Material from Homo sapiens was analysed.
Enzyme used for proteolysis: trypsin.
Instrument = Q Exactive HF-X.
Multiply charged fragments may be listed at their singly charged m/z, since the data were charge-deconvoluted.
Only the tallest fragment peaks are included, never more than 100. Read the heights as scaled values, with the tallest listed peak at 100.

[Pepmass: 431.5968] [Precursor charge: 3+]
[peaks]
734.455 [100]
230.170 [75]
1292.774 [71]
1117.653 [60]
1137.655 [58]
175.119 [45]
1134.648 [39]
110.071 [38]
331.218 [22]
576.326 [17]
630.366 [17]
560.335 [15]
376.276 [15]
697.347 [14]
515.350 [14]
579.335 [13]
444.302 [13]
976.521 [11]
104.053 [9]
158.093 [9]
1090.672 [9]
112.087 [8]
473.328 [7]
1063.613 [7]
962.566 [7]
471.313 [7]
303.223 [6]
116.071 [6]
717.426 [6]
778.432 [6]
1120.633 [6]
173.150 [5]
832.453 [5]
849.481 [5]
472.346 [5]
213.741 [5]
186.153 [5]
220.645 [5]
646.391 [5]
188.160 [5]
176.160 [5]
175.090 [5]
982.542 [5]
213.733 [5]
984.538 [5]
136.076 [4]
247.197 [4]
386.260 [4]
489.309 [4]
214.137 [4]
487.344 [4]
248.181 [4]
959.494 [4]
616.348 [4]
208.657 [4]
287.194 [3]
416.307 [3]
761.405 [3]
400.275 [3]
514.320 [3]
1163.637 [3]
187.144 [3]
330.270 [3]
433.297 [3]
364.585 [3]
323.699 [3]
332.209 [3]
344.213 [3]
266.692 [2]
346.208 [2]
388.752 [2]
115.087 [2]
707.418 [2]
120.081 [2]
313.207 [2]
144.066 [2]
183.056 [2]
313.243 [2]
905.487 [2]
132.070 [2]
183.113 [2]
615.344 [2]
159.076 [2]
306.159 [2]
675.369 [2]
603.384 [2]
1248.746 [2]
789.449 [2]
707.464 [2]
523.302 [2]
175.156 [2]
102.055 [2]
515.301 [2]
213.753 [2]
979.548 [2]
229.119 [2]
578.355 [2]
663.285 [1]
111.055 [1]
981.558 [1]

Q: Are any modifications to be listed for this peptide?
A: Yes. What should be reported: a TMT 6/10/11-plex tag on the N-terminus and a TMT 6/10/11-plex tag on K6.

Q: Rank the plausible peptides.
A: [TMT6plex]-TIDAMK[TMT6plex]R [0.99]

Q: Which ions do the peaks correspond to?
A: 104.053 immonium M; 112.087 immonium R-NH3; 158.093 y1-NH3; 175.119 y1; 230.170 whole tag; 266.692 y2++; 303.223 a1; 323.699 y3-NH3++; 331.218 b1; 332.209 y3++; 416.307 a2; 444.302 b2; 515.350 y2-NH3; 630.366 b4; 646.391 y3-NH3; 675.369 int. DAMK[TMT6plex]; 717.426 y4-NH3; 734.455 y4; 761.405 b5; 832.453 y5-NH3; 849.481 y5; 962.566 y6; 1292.774 p

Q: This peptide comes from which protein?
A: Probable ribosome biogenesis protein RLP24 (RSL24D1, Q9UHA3), residues 89 to 95.